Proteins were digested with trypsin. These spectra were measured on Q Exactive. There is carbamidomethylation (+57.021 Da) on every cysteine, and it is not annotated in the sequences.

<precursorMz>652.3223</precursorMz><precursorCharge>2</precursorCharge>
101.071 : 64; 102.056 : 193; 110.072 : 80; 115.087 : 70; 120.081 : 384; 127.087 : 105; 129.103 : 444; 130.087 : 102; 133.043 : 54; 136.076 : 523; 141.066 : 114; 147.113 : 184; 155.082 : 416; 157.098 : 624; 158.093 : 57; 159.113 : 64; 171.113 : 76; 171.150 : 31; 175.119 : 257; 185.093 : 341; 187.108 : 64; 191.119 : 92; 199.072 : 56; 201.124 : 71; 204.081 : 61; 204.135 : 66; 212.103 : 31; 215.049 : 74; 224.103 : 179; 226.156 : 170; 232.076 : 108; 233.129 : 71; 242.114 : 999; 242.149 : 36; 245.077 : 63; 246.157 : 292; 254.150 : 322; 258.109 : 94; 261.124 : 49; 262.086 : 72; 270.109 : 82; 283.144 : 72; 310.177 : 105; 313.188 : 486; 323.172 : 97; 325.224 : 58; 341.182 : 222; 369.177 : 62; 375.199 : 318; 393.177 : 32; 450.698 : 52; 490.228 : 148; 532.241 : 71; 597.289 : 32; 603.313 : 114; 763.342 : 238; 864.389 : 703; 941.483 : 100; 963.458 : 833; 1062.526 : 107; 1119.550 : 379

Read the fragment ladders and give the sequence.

In neutral form, the 2+ precursor at m/z 652.3223 has a mass of 1302.630 Da.

y series, read from the C-terminus, beginning at water plus a proton (19.018):
y1 175.119: +156.101 = R
y2 246.157: +71.038 = A
y3 375.199: +129.042 = E
y4 490.228: +115.029 = D
y5 603.313: +113.085 = L/I
y6 763.342: +160.029 = C(+57.02)
y7 864.389: +101.047 = T
y8 963.458: +99.069 = V
y9 1062.526: +99.068 = V
y10 1119.550: +57.024 = G
End of the y ladder to MH+: 184.09 = tentatively P + S, order unknown

b series, read from the N-terminus, beginning at a proton (1.007):
b2 185.093: +184.086 = tentatively P + S, order unknown
b3 242.114: +57.021 = G
b4 341.182: +99.068 = V

Reading, N- to C-terminus: [184.086 Da]GVVTCLDEAR (unresolved stretches are given as masses). L is written for L/I.

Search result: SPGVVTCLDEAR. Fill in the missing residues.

The gap of 184.086 is SP, calculated 184.085.
Calculated mass 1302.624 Da; observed 1302.630 Da.

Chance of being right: 99%
Peak identities: 102.056 -> imm(E), 127.087 -> internal PG-CO, 133.043 -> imm(C(cam)), 155.082 -> internal PG, 157.098 -> a(2), 158.093 -> y(1)-NH3, 175.119 -> y(1), 185.093 -> b(2), 201.124 -> internal VT, 224.103 -> b(3)-H2O, 242.114 -> b(3), 245.077 -> internal DE, 246.157 -> y(2), 254.150 -> internal PGV, 262.086 -> internal TC, 313.188 -> a(4), 323.172 -> b(4)-H2O, 341.182 -> b(4), 375.199 -> y(3), 490.228 -> y(4), 603.313 -> y(5), 763.342 -> y(6), 864.389 -> y(7), 963.458 -> y(8), 1062.526 -> y(9), 1119.550 -> y(10)